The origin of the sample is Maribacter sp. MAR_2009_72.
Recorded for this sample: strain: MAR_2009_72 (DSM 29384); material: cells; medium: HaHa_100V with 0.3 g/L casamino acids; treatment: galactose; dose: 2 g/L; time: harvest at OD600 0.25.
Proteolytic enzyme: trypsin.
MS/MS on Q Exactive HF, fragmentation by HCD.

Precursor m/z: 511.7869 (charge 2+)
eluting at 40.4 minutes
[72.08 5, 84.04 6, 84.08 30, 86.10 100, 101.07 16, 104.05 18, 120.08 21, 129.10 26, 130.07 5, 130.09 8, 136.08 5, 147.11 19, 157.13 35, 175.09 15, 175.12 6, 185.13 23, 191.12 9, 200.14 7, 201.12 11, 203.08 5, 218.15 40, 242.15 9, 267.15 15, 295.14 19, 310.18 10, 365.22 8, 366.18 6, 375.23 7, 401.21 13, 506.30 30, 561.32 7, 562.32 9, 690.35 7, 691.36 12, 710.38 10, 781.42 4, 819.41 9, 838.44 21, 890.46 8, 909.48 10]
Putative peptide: IAGAGFPVYK
Confidence: 0.99
Next best: none
Modifications: none
Calculated mass: 1021.5597 Da
Intensity explained: 59%
Bond coverage: 7 of 9
Order taken from the database: G5-F6, P7-V8
Assigned peaks: 72.08 Imm-V, 84.08 Imm-K-NH3, 86.10 Imm-L/I, 120.08 Imm-F, 129.10 y(1)-H2O, 130.09 y(1)-NH3, 136.08 Imm-Y, 147.11 y(1), 157.13 a(2), 185.13 b(2), 242.15 b(3), 310.18 y(2), 506.30 y(4), 710.38 y(6), 781.42 y(7), 838.44 y(8), 909.48 y(9)